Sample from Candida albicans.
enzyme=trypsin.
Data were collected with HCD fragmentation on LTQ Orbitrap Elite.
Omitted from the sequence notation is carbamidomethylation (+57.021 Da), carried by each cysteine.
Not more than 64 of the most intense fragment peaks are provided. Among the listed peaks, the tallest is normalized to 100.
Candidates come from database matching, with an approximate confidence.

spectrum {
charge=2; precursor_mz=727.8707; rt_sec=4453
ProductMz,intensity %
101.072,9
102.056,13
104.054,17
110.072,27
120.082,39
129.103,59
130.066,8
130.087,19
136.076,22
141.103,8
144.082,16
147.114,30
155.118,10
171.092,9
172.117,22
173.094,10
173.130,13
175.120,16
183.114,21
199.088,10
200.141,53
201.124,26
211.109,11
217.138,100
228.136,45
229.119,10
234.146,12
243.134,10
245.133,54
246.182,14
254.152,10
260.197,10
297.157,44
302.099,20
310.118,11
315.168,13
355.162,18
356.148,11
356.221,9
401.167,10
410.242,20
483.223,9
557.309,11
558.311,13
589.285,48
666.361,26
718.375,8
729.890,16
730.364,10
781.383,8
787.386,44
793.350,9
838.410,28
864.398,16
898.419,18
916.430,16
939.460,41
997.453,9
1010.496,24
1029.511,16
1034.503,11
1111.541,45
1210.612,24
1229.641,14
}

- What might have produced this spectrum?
  MIVTATGDSTFVGR
Reliability: 0.99

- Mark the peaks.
  217.138 a2+ | 245.133 b2+ | 1111.541 y11+ | 939.460 y9+ | 120.082 Imm-F | 838.410 y8+ | 666.361 y6+ | 1010.496 y10+ | 1210.612 y12+ | 104.054 Imm-M | 175.120 y1+ | 781.383 y7+

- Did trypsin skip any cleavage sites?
  The peptide contains none.